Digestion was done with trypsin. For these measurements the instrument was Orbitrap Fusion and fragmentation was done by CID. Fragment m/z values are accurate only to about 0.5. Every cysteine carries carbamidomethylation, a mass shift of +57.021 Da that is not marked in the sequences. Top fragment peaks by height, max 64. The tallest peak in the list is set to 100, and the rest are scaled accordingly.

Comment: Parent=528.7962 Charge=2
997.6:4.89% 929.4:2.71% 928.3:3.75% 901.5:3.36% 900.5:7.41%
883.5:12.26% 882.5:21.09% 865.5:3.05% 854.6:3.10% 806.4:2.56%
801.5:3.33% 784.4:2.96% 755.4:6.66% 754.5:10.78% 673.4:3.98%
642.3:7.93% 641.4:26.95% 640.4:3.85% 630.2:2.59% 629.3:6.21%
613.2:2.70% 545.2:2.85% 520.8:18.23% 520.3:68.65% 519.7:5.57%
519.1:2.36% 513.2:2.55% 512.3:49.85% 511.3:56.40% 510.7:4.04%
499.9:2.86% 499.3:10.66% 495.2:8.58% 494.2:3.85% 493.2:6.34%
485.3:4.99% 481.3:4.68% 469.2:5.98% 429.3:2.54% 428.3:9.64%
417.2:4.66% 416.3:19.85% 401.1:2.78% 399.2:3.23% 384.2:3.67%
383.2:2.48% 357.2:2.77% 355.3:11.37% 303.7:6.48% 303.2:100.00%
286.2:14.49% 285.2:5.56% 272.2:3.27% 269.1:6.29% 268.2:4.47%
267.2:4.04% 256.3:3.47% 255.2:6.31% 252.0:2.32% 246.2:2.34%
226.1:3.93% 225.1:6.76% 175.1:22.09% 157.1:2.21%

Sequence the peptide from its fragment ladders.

The uncharged mass of the precursor at m/z 528.7962 (2+) is 1055.578 Da.

Series: y; read from: C-terminus; start: water plus a proton (19.018):
y1 175.1: +156.1 = R
y2 303.2: +128.1 = K/Q
y3 416.3: +113.1 = L/I
y4 545.2: +128.9 = E
y5 673.4: +128.2 = K/Q
y6 801.5: +128.1 = K/Q
y7 900.5: +99.0 = V
MH+ minus the last y ion: 156.1 = R

b series, N-terminal residue first, counted from a proton (1.007):
b ion 384.2: +383.2 = residues left unassigned
b ion 641.4: +257.2 = a gap consistent with A + W, or C(+57.02) + P, or E + K/Q, or R + T
b ion 754.5: +113.1 = L/I
b ion 882.5: +128.0 = K/Q
From the end of the b ladder to the whole peptide (MH+, less water): 156.1 = R

Match: RVQQEIQR, calculated mass 1055.584 Da. Note that the steps do not separate L from I or K from Q.

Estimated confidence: 99%
What each peak is: 175.1 y1, 285.2 y2-H2O, 286.2 y2-NH3, 303.2 y2, 384.2 b3, 416.3 y3, 417.2 y3 iso1, 495.2 b4-NH3, 520.3 prec-H2O²⁺, 545.2 y4, 641.4 b5, 642.3 b5 iso1, 673.4 y5, 754.5 b6, 755.4 b6 iso1, 784.4 y6-NH3, 801.5 y6, 865.5 b7-NH3, 882.5 b7, 900.5 y7, 901.5 y7 iso1